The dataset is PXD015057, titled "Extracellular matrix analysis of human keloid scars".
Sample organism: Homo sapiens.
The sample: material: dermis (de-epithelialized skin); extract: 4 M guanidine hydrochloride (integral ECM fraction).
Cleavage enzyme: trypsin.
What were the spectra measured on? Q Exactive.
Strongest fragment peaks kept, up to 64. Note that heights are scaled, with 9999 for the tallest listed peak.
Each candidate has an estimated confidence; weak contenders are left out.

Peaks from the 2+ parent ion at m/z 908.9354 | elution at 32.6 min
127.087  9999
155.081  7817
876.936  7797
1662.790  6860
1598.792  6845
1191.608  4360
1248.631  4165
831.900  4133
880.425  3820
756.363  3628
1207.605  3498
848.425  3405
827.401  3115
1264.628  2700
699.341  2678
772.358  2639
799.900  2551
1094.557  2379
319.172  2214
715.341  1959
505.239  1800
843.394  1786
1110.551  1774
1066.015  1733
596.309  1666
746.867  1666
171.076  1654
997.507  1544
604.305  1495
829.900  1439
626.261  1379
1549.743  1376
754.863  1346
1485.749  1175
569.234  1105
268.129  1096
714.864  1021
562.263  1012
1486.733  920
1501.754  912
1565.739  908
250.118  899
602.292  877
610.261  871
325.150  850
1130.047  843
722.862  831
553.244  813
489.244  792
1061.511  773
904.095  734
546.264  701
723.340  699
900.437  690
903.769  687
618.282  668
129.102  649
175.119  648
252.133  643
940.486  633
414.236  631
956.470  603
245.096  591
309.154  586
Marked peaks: y1 (175.119) | y3 (319.172) | y5 (505.239) | y6 (602.292) | y7 (699.341) | y8 (756.363) | y9 (827.401) | y10 (940.486) | y11 (997.507) | y12 (1094.557) | y13 (1191.608) | y13^2 (596.309) | y14 (1248.631) | y16^2 (754.863) | y17 (1565.739) | y18 (1662.790) | y18^2 (831.900) | y19^2 (880.425) | b2 (155.081) | b3 (252.133) | b4 (309.154) | b6 (569.234) | b7 (626.261) | b12 (1061.511) | a2 (127.087)
Interpretation: GPPGPM[+31.9898]GPPGLAGPPGESGR
Estimated probability: 0.90
Modifications: dioxidation on M6 | Calculated monoisotopic mass: 1815.8574 Da | Protein match: Collagen alpha-1(I) chain (COL1A1, P02452) | Position in protein: 995-1014 | Protein's organism: Homo sapiens | Precursor neutral mass: 1815.856 Da